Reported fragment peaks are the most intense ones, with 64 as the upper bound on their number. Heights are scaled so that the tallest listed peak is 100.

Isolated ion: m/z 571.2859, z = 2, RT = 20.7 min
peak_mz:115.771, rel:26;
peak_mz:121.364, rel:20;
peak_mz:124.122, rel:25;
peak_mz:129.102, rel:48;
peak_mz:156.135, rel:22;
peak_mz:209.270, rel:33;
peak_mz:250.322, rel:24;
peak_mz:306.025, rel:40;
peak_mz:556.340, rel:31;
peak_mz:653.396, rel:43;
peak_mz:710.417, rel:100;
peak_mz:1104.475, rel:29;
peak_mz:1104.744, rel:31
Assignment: DGVC[Carbamidomethyl]GPPPSKK
Confidence in the match: 0.90
Alternative assignments: none in contention
Elemental formula: C48H80N14O16S; Precursor mass error: -2.2 ppm; Intensity explained: 47%; Stretches of unproven order: D1-C4, P7-K11
Peaks accounted for:
peak_mz:115.771, rel:26, ann:?;
peak_mz:121.364, rel:20, ann:?;
peak_mz:124.122, rel:25, ann:?;
peak_mz:129.102, rel:48, ann:y1-H2O;
peak_mz:156.135, rel:22, ann:?;
peak_mz:209.270, rel:33, ann:?;
peak_mz:250.322, rel:24, ann:?;
peak_mz:306.025, rel:40, ann:?;
peak_mz:556.340, rel:31, ann:y5;
peak_mz:653.396, rel:43, ann:y6;
peak_mz:710.417, rel:100, ann:y7;
peak_mz:1104.475, rel:29, ann:?;
peak_mz:1104.744, rel:31, ann:?

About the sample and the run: Organism of origin: Homo sapiens. Sample conditions: run type: fraction series; material: kidney cortex biopsy, pooled; fraction: gel slice 08. The sample was digested using trypsin. Source instrument: Q Exactive HF.